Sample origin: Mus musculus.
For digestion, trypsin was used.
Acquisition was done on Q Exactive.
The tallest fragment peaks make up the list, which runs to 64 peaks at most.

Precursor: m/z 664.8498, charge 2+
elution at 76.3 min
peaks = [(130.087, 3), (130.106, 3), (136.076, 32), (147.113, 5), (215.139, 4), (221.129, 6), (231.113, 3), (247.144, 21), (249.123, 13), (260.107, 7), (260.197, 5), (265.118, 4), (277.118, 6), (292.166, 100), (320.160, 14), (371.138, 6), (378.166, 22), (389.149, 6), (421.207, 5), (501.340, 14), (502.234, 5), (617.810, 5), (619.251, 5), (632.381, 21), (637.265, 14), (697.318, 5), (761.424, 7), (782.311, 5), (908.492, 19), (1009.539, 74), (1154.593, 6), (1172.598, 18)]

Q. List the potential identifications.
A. [Carbamidomethyl]-VYTFEMQIIK
Posterior probability: 85%

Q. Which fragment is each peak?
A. 147.11 y1 | 260.20 y2 | 501.34 y4 | 632.38 y5 | 761.42 y6 | 908.49 y7 | 1009.54 y8 | 1172.60 y9 | 320.16 b2 | 421.21 b3 | 697.32 b5 | 130.09 y1-NH3 | 1154.59 y9-H2O | 292.17 a2 | 221.13 internal TF-CO | 231.11 internal TF-H2O | 249.12 internal TF | 260.11 internal MQ | 265.12 internal YT | 277.12 internal FE | 371.14 internal EMQ-H2O | 378.17 internal TFE | 389.15 internal EMQ | 502.23 internal EMQI | 136.08 imm(Y)

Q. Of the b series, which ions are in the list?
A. b2, b3 and b5.

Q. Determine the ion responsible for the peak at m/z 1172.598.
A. The peak at m/z 1172.598 is assigned to y9, which represents the last 9 residues (YTFEMQIIK), charge 1+.

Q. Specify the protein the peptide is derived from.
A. Myosin-binding protein C, slow-type (Mybpc1, A0A571BEN1), residues 109 to 118.